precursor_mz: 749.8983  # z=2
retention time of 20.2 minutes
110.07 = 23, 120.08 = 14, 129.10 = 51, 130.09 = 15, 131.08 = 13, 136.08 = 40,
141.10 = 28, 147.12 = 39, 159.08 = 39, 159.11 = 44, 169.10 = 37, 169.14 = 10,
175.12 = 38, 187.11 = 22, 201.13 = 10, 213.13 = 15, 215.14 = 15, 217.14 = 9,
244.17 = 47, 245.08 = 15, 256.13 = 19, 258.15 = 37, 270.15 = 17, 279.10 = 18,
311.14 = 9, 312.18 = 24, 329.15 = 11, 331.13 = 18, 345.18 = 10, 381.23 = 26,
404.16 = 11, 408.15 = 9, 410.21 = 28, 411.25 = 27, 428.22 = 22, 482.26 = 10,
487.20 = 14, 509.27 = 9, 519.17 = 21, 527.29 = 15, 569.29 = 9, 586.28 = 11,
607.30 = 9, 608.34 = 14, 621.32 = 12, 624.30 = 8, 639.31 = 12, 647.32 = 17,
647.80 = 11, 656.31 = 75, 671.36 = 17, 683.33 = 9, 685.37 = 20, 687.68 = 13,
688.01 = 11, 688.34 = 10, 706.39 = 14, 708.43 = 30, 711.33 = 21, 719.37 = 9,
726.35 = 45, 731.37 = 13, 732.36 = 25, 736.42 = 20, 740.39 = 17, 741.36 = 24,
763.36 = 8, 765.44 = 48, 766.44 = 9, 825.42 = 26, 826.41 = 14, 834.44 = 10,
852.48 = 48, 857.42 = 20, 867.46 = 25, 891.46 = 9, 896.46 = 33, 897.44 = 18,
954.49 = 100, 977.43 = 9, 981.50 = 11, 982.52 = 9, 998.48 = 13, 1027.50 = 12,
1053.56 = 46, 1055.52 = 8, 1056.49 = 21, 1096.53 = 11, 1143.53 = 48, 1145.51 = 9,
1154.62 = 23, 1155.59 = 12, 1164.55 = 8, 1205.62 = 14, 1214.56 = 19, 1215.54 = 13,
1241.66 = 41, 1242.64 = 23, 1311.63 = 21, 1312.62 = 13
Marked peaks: 147.12 = y1 +K | 244.17 = y2 +P | 381.23 = y3 +H | 608.34 = y5 +NI | 736.42 = y6 +Q | 867.46 = y7 +M | 954.49 = y8 +S | 1053.56 = y9 +V | 1154.62 = y10 +T | 1241.66 = y11 +S | 621.32 = y11(2+) | 706.39 = y13(2+) +AV | 159.08 = b2 +SA | 258.15 = b3 +V | 345.18 = b4 +S | 763.36 = b8 | 129.10 = y1-H2O | 130.09 = y1-NH3 | 719.37 = y6-NH3 | 569.29 = y10-NH3(2+) | 428.22 = b5-H2O | 527.29 = b6-H2O | 131.08 = a2 | 741.36 = precursor-NH3(2+) | 110.07 = Imm-H
Top hit: SAVSTVSMQNIHPK
Certainty: 99%
Molecular formula: C63H107N19O21S | Mass error: +14.1 ppm | Bond coverage: 12 of 13 | Species: Homo sapiens | Termini: one end was not made by the enzyme | Order not fixed by the main ion series: N10-I11

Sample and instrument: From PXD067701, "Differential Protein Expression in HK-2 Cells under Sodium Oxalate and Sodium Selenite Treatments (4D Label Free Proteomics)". Organism of origin: Homo sapiens. Digestion: trypsin. Instrument: Q Exactive (fragmentation by HCD).